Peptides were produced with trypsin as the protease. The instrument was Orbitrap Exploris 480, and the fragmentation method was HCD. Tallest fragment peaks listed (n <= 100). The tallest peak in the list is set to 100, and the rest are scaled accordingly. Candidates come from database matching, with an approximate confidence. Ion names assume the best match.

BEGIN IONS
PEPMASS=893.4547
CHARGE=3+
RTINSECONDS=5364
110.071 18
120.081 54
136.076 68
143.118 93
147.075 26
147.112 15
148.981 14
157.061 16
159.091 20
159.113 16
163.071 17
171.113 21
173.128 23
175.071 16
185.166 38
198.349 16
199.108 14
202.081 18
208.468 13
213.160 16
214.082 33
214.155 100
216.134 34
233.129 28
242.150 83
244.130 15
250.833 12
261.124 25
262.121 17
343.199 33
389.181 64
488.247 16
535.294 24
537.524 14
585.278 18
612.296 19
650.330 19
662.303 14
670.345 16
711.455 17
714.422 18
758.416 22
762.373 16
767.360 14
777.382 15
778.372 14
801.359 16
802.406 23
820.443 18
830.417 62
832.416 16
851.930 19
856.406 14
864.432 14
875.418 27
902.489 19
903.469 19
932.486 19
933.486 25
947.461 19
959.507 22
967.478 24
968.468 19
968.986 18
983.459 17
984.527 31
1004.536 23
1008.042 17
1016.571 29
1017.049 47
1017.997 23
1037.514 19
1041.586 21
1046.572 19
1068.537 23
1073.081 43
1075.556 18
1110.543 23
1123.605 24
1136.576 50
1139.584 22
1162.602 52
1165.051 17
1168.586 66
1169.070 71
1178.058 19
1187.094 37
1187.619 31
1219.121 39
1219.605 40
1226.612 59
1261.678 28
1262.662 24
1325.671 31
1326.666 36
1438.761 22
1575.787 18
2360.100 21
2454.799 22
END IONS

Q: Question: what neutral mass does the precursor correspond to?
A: 2677.342 Da, found by subtracting 1.00728 from the m/z and multiplying the difference by 3.

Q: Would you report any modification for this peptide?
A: Yes. To be listed: carbamidomethylation on the N-terminus and oxidation on M17.

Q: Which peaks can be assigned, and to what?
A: 214.16 (a2), 143.12 (a1), 242.15 (b2), 136.08 (immonium Y), 1168.59 (y22++), 1226.61 (y12), 1162.60 (y12-CH4SO), 1219.12 (y23++), 1187.09 (b23-H2O++), 1326.67 (y13 13C), 343.20 (b3), 1325.67 (y13), 1261.68 (y13-CH4SO), 967.48 (y9), 1068.54 (y10), 1004.54 (y10-CH4SO), 1139.58 (y11), 959.51 (y18++), 1438.76 (y14), 171.11 (b1), 612.30 (b11-NH3++), 1575.79 (y15), 110.07 (immonium H), 820.44 (y8), 244.13 (int(SGV))

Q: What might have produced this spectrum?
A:
  [Carbamidomethyl]-LATPTYGDLNHLVSATM[Oxidation]SGVTTSLR 90%

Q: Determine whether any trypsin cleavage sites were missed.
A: Zero missed sites.

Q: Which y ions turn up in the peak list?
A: y8, y9, y10, y11, y12, y13, y14, y15, y18, y22 and y23.

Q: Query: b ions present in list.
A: b1, b2 and b3.

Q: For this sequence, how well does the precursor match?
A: Calculated m/z 893.4533 implies an error of +1.5 ppm.